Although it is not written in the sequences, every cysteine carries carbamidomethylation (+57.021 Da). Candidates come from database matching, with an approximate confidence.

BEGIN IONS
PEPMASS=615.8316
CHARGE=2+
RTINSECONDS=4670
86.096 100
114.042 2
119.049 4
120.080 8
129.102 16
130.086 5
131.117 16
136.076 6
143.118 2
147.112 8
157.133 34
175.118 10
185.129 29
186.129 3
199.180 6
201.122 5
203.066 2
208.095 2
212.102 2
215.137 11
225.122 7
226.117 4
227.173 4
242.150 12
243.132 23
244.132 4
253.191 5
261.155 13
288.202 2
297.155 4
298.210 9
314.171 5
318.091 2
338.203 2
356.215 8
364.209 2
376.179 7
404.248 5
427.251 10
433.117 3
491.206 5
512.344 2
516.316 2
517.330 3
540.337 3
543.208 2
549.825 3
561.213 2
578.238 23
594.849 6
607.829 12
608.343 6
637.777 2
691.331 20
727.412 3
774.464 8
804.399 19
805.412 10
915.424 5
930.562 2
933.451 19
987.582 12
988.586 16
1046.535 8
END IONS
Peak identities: 86.096 [immonium L/I], 129.102 [y(1)-H2O], 130.086 [y(1)-NH3], 147.112 [y(1)], 157.133 [a(2)], 185.129 [b(2)], 199.180 [int LI-CO], 201.122 [int LS], 203.066 [int SD], 215.137 [int IE-CO], 225.122 [int IE-H2O], 227.173 [int LI], 243.132 [int IE], 244.132 [y(2)-NH3], 261.155 [y(2)], 298.210 [b(3)], 318.091 [int SDD], 338.203 [int LIE-H2O], 356.215 [int LIE], 376.179 [y(3)], 427.251 [b(4)], 491.206 [y(4)], 512.344 [a(5)], 540.337 [b(5)], 561.213 [y(5)-NH3], 578.238 [y(5)], 691.331 [y(6)], 804.399 [y(7)], 915.424 [y(8)-H2O], 933.451 [y(8)], 1046.535 [y(9)]
Call: ALIELLSDDNK - 0.99
Mods: none | Formula: C53H91N13O20 | Matched intensity: 69% | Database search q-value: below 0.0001 | Observed mass: 1229.649 Da | Stretches of unproven order: A1-L2

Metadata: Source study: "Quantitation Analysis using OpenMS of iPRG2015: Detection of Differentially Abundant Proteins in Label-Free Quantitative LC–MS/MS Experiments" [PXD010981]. The biological material was derived from Saccharomyces cerevisiae. Experimental condition: strain: S288c (ATCC 204508); material: tryptic digest of whole cells with spiked-in protein digests; spike-in mixture: sample 1. Digested with trypsin. Acquired on Q Exactive with HCD.